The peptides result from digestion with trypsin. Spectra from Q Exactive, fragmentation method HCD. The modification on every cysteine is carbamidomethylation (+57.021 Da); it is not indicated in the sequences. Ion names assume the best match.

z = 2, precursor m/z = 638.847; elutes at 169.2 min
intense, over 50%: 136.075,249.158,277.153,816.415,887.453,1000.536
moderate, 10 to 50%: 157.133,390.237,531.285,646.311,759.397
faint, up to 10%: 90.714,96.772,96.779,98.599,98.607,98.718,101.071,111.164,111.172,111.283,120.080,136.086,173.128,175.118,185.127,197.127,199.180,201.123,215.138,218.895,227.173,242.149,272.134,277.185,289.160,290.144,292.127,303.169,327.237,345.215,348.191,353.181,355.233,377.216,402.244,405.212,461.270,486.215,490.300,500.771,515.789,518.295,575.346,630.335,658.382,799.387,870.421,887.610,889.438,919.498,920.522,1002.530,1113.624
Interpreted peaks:
| m/z | ion |
|---|---|
| 175.118 | y1 +R |
| 289.160 | y2 +N |
| 402.244 | y3 +I |
| 531.285 | y4 +E |
| 646.311 | y5 +D |
| 759.397 | y6 +L |
| 816.415 | y7 +G |
| 887.453 | y8 +A |
| 1000.536 | y9 +I |
| 500.771 | y9 2+ |
| 1113.624 | y10 +L |
| 277.153 | b2 +YL |
| 390.237 | b3 +I |
| 461.270 | b4 +A |
| 518.295 | b5 +G |
| 272.134 | y2-NH3 |
| 799.387 | y7-NH3 |
| 870.421 | y8-NH3 |
| 249.158 | a2 |
| 490.300 | a5 |
| 630.335 | p-NH3 2+ |
| 157.133 | internal-IA-CO |
| 185.127 | internal-IA |
| 199.180 | internal-LI-CO |
| 227.173 | internal-LI |
| 242.149 | internal-IAG |
| 355.233 | internal-LIAG |
| 136.075 | imm. Y |
Candidate: YLIAGLDEINR (99%)
Modifications: none; Molecular formula: C57H93N15O18; Share of listed intensity explained: 88%; Measured neutral mass: 1275.679 Da; Specificity: one end was not made by the enzyme; Order taken from the database: none